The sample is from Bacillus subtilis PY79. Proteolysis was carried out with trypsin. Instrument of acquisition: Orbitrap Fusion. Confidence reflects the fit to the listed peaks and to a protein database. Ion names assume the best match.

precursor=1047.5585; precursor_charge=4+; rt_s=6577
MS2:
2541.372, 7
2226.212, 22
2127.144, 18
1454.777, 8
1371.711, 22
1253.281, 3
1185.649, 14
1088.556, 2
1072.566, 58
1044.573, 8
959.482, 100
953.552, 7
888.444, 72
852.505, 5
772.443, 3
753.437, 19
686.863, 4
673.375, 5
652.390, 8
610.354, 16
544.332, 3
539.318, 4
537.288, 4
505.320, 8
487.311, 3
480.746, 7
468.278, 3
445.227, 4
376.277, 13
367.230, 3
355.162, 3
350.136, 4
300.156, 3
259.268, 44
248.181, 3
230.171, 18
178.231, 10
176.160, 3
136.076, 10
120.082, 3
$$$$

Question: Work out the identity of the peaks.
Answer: 120.082 (immonium F), 136.076 (immonium Y), 230.171 (tag ion), 300.156 (internal DAL), 350.136 (internal AYD), 355.162 (internal PEQ), 367.230 (b1), 376.277 (y1), 468.278 (b2), 487.311 (y2-H2O), 505.320 (y2), 539.318 (b3), 544.332 (internal GEK[TMT6plex]), 610.354 (b4), 652.390 (y3), 673.375 (internal GEK[TMT6plex]E), 753.437 (y4), 852.505 (y5), 888.444 (b6), 953.552 (y6), 959.482 (b7), 1044.573 (a8), 1072.566 (b8), 1185.649 (b9), 1371.711 (b11), 1454.777 (y10), 2127.144 (y14), 2226.212 (y15)

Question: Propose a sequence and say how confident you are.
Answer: {"[TMT6plex]-HTAAYDALIADYLTNVVGEK[TMT6plex]EPEQFTVTFEK[TMT6plex]": "99%"}